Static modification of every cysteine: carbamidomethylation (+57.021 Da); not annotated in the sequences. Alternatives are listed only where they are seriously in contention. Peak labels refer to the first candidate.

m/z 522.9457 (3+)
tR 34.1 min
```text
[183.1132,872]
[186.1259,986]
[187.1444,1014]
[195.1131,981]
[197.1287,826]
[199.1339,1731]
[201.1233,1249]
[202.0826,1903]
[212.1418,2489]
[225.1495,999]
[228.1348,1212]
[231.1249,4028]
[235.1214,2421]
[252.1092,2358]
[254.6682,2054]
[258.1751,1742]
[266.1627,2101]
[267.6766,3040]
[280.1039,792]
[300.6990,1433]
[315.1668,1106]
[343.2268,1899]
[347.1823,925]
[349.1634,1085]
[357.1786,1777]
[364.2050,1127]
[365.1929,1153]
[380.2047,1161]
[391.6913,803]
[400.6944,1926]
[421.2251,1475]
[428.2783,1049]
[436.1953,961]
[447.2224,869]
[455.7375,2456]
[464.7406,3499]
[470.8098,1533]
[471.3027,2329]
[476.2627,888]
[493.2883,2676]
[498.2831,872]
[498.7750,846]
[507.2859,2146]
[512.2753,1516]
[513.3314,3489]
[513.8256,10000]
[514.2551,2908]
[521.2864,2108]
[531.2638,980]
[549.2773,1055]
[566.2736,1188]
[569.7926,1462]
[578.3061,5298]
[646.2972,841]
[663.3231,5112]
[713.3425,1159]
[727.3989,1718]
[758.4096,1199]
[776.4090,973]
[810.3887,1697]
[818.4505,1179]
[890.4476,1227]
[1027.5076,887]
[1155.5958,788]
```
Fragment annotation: 266.1627 = b2, 315.1668 = int(NSL), 349.1634 = int(PHN), 364.2050 = b6 2+, 365.1929 = int(HNL), 380.2047 = b3, 421.2251 = b7 2+, 436.1953 = int(PHNS), 455.7375 = b8-H2O 2+, 464.7406 = b8 2+, 476.2627 = b4-NH3, 493.2883 = b4, 512.2753 = b9-H2O 2+, 521.2864 = b9 2+, 549.2773 = int(PHNSL), 569.7926 = b10-NH3 2+, 578.3061 = b10 2+, 663.3231 = int(PHNSLN), 727.3989 = b6, 1155.5958 = b10
Shortlist:
* KHNLPHNSLNFVF [99%]
Mods: none; Monoisotopic mass: 1565.8103 Da; Precursor mass error: +3.2 ppm; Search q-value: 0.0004; Precursor neutral mass: 1565.815 Da

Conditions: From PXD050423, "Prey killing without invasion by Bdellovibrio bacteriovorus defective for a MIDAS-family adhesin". Sample details: organism: Escherichia coli prey with Bdellovibrio bacteriovorus predator; strain: B. bacteriovorus HD100 Δbd0875 on E. coli S17-1; material: empty bdelloplasts enriched by Percoll gradient; genotype: predator deletion of bd0875 (MIDAS adhesin). The peptides result from digestion with trypsin. These are HCD spectra acquired on Q Exactive.